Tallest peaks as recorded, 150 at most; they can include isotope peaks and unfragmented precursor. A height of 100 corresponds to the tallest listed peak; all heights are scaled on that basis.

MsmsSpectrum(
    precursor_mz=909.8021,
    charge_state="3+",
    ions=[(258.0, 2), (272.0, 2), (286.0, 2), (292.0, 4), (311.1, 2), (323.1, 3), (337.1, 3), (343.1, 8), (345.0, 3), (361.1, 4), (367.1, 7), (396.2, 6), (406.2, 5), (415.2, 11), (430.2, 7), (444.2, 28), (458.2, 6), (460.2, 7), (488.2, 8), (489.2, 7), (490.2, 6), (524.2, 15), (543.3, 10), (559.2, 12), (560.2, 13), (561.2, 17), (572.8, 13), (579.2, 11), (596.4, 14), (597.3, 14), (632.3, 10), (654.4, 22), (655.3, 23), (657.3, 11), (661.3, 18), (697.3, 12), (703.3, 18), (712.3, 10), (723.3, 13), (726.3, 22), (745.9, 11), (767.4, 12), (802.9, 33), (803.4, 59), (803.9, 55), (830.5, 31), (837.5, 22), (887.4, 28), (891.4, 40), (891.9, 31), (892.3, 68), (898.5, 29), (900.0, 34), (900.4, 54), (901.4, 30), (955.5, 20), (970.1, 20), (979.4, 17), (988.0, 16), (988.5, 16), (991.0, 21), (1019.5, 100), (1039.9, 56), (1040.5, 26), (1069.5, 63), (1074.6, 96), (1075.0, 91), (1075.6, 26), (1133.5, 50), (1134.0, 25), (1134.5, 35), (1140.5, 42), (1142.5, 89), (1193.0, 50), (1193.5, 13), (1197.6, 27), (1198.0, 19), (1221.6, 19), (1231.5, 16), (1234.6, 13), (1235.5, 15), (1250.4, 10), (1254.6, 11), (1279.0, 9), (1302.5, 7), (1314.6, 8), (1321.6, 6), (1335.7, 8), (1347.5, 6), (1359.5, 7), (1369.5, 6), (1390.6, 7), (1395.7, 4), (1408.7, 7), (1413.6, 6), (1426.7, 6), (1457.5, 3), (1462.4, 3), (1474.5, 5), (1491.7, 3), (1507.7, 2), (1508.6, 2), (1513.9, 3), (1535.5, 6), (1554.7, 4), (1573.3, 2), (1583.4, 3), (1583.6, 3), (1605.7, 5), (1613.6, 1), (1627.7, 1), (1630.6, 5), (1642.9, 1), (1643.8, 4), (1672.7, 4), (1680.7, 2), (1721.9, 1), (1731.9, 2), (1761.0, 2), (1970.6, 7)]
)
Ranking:
1) FVPAPAAPVSPSASEVGASDFSIVTPAR (0.90)
PTMs: none
Formula: C123H191N31O39
Share of listed intensity explained: 21%
Bonds covered: 8 of 27
From protein: Carboxysome shell protein (BAE27_10680, A0A1E7YL28)
Position in protein: 653-680
Species: Acidithiobacillus caldus
Measured neutral mass: 2726.384 Da
Stretches of unproven order: F1-A4, P5-A7, P8-S12, A13-E15, G17-I23, P26-R28
Annotated peaks: 343.1 = y3 | 415.2 = b4 | 444.2 = y4 | 543.3 = y5 | 654.4 = b7 | 723.3 = a8 | 726.3 = y7-NH3 | 803.9 = y16(2+) | 988.5 = y9-NH3 | 1074.6 = y10-H2O | 1133.5 = b24-H2O(2+) | 1142.5 = b24(2+) | 1193.5 = b25(2+) | 1408.7 = b15 | 1507.7 = b16 | 1508.6 = b16 iso1

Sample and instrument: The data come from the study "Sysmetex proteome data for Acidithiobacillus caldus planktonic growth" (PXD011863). The sample under study is from Acidithiobacillus caldus. Sample details: material: planktonic cells. Proteins were subjected to digestion with trypsin. Recorded on LTQ Orbitrap Elite. Fragments were measured at unit resolution, so match them within 0.5 m/z.